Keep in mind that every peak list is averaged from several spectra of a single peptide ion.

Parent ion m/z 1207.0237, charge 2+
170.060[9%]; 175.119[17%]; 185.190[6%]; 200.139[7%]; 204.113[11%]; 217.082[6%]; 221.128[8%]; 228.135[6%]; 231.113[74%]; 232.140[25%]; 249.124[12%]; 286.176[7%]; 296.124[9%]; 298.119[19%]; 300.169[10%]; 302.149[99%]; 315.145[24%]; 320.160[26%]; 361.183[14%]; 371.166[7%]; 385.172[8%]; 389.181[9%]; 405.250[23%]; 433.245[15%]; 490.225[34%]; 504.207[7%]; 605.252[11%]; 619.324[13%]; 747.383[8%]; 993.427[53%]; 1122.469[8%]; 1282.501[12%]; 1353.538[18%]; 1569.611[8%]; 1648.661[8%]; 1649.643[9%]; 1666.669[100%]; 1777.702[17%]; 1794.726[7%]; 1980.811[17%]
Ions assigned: 175.119 = y1; 232.140 = y2; 361.183 = y3; 490.225 = y4; 605.252 = y5; 993.427 = y8; 1122.469 = y9; 1282.501 = y10; 1353.538 = y11; 1569.611 = y13; 1666.669 = y14; 1794.726 = y15; 1980.811 = y16; 249.124 = b2; 320.160 = b3; 433.245 = b4; 619.324 = b5; 747.383 = b6; 1648.661 = y14-H2O; 1649.643 = y14-NH3; 1777.702 = y15-NH3; 231.113 = b2-H2O; 302.149 = b3-H2O; 221.128 = a2; 405.250 = a4; 217.082 = internal SE; 286.176 = internal TAI; 300.169 = internal IW; 315.145 = internal WQ; 385.172 = internal PSEA; 389.181 = internal PYQ; 504.207 = internal PYQD
Proposed peptide: FTAIWQPSEAC(+57.02)EPYQDEEGR, 99%
Monoisotopic mass: 2412.0328 Da
Intensity explained: 91%
Source protein: DNA topoisomerase 3 (topB, P14294)
Position in protein: 236-255
Taxon: Escherichia coli
Order not shown by the fragments: F1-T2, S8-E9, P13-Q15

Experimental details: The sample originates from Escherichia coli. The fragments were produced by HCD.